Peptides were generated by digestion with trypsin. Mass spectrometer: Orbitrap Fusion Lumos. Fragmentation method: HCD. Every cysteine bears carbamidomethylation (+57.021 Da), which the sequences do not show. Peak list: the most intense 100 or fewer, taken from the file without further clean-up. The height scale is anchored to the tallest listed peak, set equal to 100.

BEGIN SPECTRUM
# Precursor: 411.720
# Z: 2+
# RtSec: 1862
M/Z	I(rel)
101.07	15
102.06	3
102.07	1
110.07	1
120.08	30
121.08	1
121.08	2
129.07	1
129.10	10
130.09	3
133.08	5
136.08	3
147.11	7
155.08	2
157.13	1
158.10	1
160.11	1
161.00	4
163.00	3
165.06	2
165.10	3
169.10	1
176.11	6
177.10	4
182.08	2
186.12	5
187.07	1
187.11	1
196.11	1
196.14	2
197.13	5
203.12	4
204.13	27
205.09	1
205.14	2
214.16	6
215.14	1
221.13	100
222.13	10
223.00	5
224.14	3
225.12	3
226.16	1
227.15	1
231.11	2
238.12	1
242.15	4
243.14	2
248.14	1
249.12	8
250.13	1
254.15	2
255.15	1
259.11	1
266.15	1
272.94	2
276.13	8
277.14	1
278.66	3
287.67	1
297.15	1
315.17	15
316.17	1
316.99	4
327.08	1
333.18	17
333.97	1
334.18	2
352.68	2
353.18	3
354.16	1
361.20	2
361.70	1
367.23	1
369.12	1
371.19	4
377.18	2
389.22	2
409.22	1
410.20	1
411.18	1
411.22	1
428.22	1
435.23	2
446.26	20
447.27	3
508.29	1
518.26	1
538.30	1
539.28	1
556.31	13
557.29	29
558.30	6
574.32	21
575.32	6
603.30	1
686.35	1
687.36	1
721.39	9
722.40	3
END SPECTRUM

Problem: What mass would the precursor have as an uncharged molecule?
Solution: Evaluating 2 × (m/z − 1.00728) gives 821.425 Da.

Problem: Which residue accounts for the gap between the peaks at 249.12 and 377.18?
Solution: Observed difference: 128.06. Matching residue: glutamine (Q). Residue mass: 128.06.

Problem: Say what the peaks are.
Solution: 101.07 imm Q; 102.06 imm E; 102.07 imm Q+i; 120.08 imm F; 121.08 imm F+i; 129.10 y1-H2O; 130.09 y1-NH3; 147.11 y1; 186.12 y2-H2O; 187.07 internal EG; 187.11 y2-NH3; 204.13 y2; 205.14 y2+i; 214.16 internal QL-CO; 215.14 internal LE-CO; 221.13 a2; 222.13 a2+i; 225.12 internal LE-H2O; 231.11 b2-H2O; 242.15 internal QL; 243.14 internal LE; 248.14 internal FQ-CO; 249.12 b2; 250.13 b2+i; 276.13 internal FQ; 278.66 y5-H2O²⁺; 287.67 y5²⁺; 315.17 y3-H2O; 316.17 y3-H2O+i; 333.18 y3; 334.18 y3+i; 352.68 y6-NH3²⁺; 353.18 internal QLE-H2O; 361.20 y6²⁺; 361.70 y6²⁺+i; 371.19 internal QLE; 377.18 b3; 389.22 internal FQL; 428.22 internal QLEG; 446.26 y4; 447.27 y4+i; 518.26 internal FQLE; 556.31 y5-H2O; 557.29 y5-NH3; 558.30 y5-NH3+i; 574.32 y5; 575.32 y5+i; 721.39 y6; 722.40 y6+i

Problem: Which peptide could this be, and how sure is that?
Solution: TFQLEGK
Est. probability: 0.99

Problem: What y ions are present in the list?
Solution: y1, y2, y3, y4, y5 and y6.

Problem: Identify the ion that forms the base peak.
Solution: For m/z 221.13, the assignment is a2: the first 2 residues (TF), charge 1+, minus CO.